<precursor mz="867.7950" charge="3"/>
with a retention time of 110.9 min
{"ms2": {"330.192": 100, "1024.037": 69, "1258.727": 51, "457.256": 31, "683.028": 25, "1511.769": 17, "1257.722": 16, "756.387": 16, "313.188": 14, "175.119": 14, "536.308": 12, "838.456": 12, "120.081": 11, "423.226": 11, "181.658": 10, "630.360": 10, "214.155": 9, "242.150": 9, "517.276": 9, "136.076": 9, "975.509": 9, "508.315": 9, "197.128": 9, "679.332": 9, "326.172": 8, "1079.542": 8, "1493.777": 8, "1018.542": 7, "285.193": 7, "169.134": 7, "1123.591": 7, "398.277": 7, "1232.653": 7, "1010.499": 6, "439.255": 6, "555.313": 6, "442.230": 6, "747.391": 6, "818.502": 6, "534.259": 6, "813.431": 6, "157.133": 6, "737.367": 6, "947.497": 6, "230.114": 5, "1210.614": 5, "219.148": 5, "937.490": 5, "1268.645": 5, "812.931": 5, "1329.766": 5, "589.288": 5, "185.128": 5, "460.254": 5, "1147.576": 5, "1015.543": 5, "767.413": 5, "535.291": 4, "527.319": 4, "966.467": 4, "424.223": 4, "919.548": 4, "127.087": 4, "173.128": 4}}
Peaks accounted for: 175.119 y1; 460.254 y4; 630.360 y6; 767.413 y7; 838.456 y8; 1010.499 y10; 1123.591 y11; 1210.614 y12; 1511.769 y15; 756.387 y15++; 812.931 y16++; 975.509 y19++; 1024.037 y20++; 185.128 b2; 313.188 b4; 555.313 b6; 1493.777 y15-H2O; 747.391 y15-H2O++; 1079.542 y21-H2O++; 157.133 a2; 285.193 a4; 527.319 a6; 242.150 int AGI; 326.172 int PVE; 423.226 int EPPV; 439.255 int PVEL; 536.308 int PPVEL; 120.081 immonium F; 813.431 y16++ isotope
Peptide call: LAAGIEPPVELPFGSLGDAHGLAVDR, probability 98%
Modifications: none | Formula: C117H185N31O36 | Mass error: +1.3 ppm | Species: Mycobacterium tuberculosis | Observed mass: 2600.363 Da

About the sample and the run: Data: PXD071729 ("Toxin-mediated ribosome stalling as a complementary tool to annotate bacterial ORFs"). Material from Mycobacterium tuberculosis H37Rv was analysed. Enzyme used for proteolysis: trypsin. Spectrometer: Orbitrap Eclipse.